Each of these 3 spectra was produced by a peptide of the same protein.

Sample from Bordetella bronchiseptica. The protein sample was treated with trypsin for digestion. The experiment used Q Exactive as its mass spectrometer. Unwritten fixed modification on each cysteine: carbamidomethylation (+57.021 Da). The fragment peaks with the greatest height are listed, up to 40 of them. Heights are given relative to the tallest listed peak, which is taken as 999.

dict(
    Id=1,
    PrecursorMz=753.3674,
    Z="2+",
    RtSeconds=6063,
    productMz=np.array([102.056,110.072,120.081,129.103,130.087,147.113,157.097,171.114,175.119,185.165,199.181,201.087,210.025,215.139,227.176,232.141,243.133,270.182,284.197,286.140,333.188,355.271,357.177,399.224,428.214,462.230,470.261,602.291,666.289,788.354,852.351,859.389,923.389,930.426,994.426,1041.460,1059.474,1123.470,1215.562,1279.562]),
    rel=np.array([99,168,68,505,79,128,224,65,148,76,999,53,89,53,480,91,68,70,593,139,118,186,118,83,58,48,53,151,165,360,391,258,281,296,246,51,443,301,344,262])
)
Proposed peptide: LIGVEAAGEGM(ox)ETGR
Certainty: firm
Assigned peaks: 102.056 [imm E], 129.103 [internal GV-CO], 157.097 [internal GV], 171.114 [internal IG], 175.119 [y1], 199.181 [a2], 201.087 [internal EA], 227.176 [b2], 232.141 [y2], 270.182 [internal IGV], 284.197 [b3], 286.140 [internal GVE], 333.188 [y3], 357.177 [internal GVEA], 399.224 [internal IGVE], 462.230 [y4], 602.291 [y6-CH4SO], 666.289 [y6], 788.354 [y8-CH4SO], 852.351 [y8], 859.389 [y9-CH4SO], 923.389 [y9], 930.426 [y10-CH4SO], 994.426 [y10], 1059.474 [y11-CH4SO], 1123.470 [y11], 1215.562 [y13-CH4SO], 1279.562 [y13]

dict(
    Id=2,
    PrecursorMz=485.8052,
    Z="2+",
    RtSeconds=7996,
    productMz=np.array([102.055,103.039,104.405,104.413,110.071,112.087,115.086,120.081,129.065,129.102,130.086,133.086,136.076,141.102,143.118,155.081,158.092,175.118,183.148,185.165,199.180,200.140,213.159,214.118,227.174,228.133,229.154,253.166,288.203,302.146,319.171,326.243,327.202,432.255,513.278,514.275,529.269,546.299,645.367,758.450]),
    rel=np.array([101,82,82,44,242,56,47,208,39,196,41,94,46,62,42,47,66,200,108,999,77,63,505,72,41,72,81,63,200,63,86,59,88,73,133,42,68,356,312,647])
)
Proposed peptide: VILVNLSGR
Certainty: firm
Assigned peaks: 112.087 [imm R-NH3], 158.092 [y1-NH3], 175.118 [y1], 185.165 [a2], 199.180 [internal IL-CO], 200.140 [internal NL-CO], 213.159 [b2], 214.118 [internal VN], 227.174 [internal IL], 228.133 [internal NL], 302.146 [y3-NH3], 319.171 [y3], 326.243 [b3], 327.202 [internal LVN], 432.255 [y4], 529.269 [y5-NH3], 546.299 [y5], 645.367 [y6], 758.450 [y7]

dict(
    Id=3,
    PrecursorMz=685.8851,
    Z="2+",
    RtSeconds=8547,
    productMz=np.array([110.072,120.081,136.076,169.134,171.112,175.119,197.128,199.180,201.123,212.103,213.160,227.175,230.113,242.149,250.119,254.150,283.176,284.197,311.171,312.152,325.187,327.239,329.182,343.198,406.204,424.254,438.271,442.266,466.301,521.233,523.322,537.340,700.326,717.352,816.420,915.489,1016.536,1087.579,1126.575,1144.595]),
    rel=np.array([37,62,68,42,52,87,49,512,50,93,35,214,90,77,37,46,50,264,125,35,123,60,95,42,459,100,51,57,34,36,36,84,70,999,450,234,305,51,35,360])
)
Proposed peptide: LLGATVVPVDSGSR
Certainty: firm
Assigned peaks: 169.134 [internal VP-CO], 171.112 [internal LG], 175.119 [y1], 197.128 [internal VP], 199.180 [a2], 201.123 [internal TV], 212.103 [internal GAT-H2O], 227.175 [b2], 230.113 [internal GAT], 242.149 [internal LGA], 284.197 [b3], 329.182 [internal GATV], 343.198 [internal LGAT], 406.204 [y4], 438.271 [b5-H2O], 521.233 [y5], 537.340 [b6-H2O], 700.326 [y7-NH3], 717.352 [y7], 816.420 [y8], 915.489 [y9], 1016.536 [y10], 1087.579 [y11], 1126.575 [y12-H2O], 1144.595 [y12]

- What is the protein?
  Tryptophan synthase beta chain (trpB, Q7WD04).

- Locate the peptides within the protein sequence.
  LLGATVVPVDSGSR (156-169), LIGVEAAGEGMETGR (257-271), VILVNLSGR (375-383).

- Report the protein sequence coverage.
  10% of the sequence (38 out of 399 residues).